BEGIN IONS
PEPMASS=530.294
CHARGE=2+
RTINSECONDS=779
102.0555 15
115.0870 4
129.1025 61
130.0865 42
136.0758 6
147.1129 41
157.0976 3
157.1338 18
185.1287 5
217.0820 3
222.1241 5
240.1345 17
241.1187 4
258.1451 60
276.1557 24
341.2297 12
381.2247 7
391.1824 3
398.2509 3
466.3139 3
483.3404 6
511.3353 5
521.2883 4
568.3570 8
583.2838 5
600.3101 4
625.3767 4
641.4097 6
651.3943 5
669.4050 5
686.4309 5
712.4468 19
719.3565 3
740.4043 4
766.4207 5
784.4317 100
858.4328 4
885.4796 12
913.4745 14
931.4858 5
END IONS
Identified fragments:
147.1129	y1
276.1557	y2
391.1824	y3
719.3565	y7
185.1287	b2
341.2297	b3
398.2509	b4
511.3353	b5
568.3570	b6
669.4050	b7
784.4317	b8
913.4745	b9
129.1025	y1-H2O
130.0865	y1-NH3
258.1451	y2-H2O
858.4328	y8-NH3
381.2247	b4-NH3
651.3943	b7-H2O
766.4207	b8-H2O
157.1338	a2
483.3404	a5
641.4097	a7
885.4796	a9
521.2883	p-H2O^2
217.0820	int TD
102.0555	imm. E
Candidate: AIRGLGTDEK [99%]
Modified residues: none
Chemical formula: C44H78N14O16
Calculated monoisotopic mass: 1058.5720 Da
Backbone bonds with an ion: 8 of 9
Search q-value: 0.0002
From protein: Annexin A3 (Anxa3, O35639)
Taxon: Mus musculus
Neutral mass: 1058.573 Da
Stretches of unproven order: A1-I2

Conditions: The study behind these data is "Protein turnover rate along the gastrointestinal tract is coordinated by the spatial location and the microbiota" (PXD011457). The sample comes from Mus musculus. Proteolysis was carried out with trypsin. The method of fragmentation was HCD.